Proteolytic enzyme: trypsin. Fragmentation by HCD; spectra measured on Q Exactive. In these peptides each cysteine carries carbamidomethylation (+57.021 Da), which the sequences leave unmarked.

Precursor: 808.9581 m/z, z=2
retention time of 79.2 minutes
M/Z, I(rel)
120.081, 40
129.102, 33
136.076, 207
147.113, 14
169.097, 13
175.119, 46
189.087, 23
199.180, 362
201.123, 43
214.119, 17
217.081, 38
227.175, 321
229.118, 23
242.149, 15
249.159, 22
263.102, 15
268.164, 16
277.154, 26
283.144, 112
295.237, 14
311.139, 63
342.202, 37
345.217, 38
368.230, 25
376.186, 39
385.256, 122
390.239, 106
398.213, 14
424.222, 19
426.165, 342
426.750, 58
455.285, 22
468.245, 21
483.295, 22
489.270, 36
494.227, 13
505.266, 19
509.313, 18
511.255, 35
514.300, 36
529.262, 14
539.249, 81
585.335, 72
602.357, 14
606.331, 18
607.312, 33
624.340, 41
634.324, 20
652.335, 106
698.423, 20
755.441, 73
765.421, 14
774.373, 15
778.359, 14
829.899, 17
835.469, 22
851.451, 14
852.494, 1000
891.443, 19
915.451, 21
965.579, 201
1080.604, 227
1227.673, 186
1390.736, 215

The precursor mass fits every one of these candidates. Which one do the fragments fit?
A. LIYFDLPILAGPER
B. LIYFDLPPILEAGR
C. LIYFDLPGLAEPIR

C
Count of matched b and y ions: 13 for A, 13 for B and 17 for C.

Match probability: 99%
Annotation:
| m/z | ion |
|---|---|
| 120.081 | imm. F |
| 136.076 | imm. Y |
| 175.119 | y1 |
| 199.180 | a2 |
| 201.123 | internal-DL-CO |
| 227.175 | b2 |
| 229.118 | internal-DL |
| 242.149 | internal-GLA |
| 249.159 | internal-IY-CO |
| 263.102 | internal-FD |
| 268.164 | internal-LPG |
| 277.154 | internal-IY |
| 283.144 | internal-YF-CO |
| 311.139 | internal-YF |
| 368.230 | y3-NH3 |
| 376.186 | internal-FDL |
| 385.256 | y3 |
| 390.239 | b3 |
| 424.222 | internal-IYF |
| 426.165 | internal-YFD |
| 426.750 | y8²⁺ |
| 468.245 | internal-PGLAE |
| 483.295 | y9²⁺ |
| 514.300 | y4 |
| 539.249 | internal-IYFD |
| 585.335 | y5 |
| 624.340 | a5 |
| 634.324 | b5-H2O |
| 652.335 | b5 |
| 698.423 | y6 |
| 755.441 | y7 |
| 765.421 | b6 |
| 835.469 | y8-NH3 |
| 852.494 | y8 |
| 965.579 | y9 |
| 1080.604 | y10 |
| 1227.673 | y11 |
| 1390.736 | y12 |